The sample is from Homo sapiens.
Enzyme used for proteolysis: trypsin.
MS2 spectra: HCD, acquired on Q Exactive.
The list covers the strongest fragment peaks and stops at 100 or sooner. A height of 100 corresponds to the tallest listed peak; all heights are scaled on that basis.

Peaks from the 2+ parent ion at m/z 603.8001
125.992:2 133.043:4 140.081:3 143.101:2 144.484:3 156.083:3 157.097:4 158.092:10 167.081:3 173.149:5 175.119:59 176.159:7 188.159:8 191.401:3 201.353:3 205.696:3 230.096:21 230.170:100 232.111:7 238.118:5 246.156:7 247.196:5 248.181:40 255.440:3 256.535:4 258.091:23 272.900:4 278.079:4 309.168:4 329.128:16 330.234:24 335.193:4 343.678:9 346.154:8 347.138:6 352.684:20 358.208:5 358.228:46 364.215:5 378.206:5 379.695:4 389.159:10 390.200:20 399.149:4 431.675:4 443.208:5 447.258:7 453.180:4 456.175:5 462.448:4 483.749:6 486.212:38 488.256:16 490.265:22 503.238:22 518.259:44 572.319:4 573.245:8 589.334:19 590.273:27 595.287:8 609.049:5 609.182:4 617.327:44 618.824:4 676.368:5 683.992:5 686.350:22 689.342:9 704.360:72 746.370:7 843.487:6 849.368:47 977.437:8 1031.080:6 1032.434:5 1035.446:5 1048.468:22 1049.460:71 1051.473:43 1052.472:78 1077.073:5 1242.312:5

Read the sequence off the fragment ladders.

With m/z 603.8001 and charge 2+, the precursor has a neutral mass of 1205.586 Da.

The y-ion series, read from the C-terminus, with a start of 19.018 (water plus a proton):
y1 175.119: +156.101 = R
y2 246.156: +71.037 = A
y4 503.238: +257.082 = perhaps C(+57.02) + P, or E + Q (order unknown)
y5 590.273: +87.035 = S
y6 689.342: +99.069 = V
y7 849.368: +160.026 = C(+57.02)
How far from the last y ion to MH+? 357.22 = Q with the terminal +229.16

In the b series, reading runs from the N-terminus and begins at a proton (1.007):
b1 358.228: +357.221 = Q with the terminal +229.16
b2 518.259: +160.031 = C(+57.02)
b3 617.327: +99.068 = V
b4 704.360: +87.033 = S

From these steps alone: [TMT6plex]-QC[Carbamidomethyl]VS[gap 257.082]AR.

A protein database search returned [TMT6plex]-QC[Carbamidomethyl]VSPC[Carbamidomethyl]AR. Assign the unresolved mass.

The gap of 257.082 is PC[Carbamidomethyl], calculated 257.083.
Peptide mass: 1205.585 Da (calculated).

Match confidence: 0.99
Marked peaks: 133.04 imm. C(cam) | 158.09 y1-NH3 | 175.12 y1 | 230.10 internal-PC[Carbamidomethyl]-CO | 230.17 cleaved tag | 246.16 y2 | 258.09 internal-PC[Carbamidomethyl] | 329.13 internal-PC[Carbamidomethyl]A | 330.23 a1 | 347.14 internal-C[Carbamidomethyl]VS | 358.23 b1 | 389.16 y3-NH3 | 486.21 y4-NH3 | 490.27 a2 | 503.24 y4 | 518.26 b2 | 573.25 y5-NH3 | 589.33 a3 | 590.27 y5 | 595.29 parent-NH3^2 | 617.33 b3 | 676.37 a4 | 686.35 b4-H2O | 689.34 y6 | 704.36 b4 | 849.37 y7